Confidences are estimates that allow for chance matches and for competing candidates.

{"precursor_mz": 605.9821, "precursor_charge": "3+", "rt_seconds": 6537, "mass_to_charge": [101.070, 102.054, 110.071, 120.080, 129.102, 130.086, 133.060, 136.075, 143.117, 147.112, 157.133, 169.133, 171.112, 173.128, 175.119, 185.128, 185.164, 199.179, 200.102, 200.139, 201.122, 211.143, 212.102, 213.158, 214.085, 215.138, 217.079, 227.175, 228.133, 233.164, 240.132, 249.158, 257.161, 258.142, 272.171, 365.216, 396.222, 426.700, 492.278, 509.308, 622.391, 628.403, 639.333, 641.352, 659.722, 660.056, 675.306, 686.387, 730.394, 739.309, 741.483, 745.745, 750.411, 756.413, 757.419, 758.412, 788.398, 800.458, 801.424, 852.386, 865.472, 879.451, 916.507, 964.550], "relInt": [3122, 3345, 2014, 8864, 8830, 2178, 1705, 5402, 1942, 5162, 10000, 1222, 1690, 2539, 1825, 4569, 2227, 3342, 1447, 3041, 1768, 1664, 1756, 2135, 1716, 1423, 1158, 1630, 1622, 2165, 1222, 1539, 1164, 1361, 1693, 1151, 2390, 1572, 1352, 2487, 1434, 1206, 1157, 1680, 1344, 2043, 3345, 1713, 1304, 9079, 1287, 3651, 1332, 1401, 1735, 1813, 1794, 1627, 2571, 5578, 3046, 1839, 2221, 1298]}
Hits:
#1 NPAIILADGVIGQM[Oxidation]MEK (confidence 0.60)
#2 NPAIILADGVIGQMM[Oxidation]EK (confidence 0.35)
Precursor neutral mass: 1814.924 Da
Assigned peaks, taking the likeliest candidate: y1 = 147.112; y6 = 739.309; y7 = 852.386; y7 2+ = 426.700; b2 = 212.102; b4 = 396.222; b5 = 509.308; b6 = 622.391; b9 = 865.472; b10 = 964.550; y1-H2O = 129.102; y1-NH3 = 130.086; y2-H2O = 258.142; y6-CH4SO = 675.306; y7-CH4SO = 788.398; b5-NH3 = 492.278; immonium Q = 101.070; immonium E = 102.054

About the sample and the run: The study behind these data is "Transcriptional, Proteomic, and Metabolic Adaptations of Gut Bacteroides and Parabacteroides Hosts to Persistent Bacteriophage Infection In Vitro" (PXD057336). The proteins had been digested by trypsin. Precursors were fragmented using HCD; instrument: Orbitrap Exploris 480.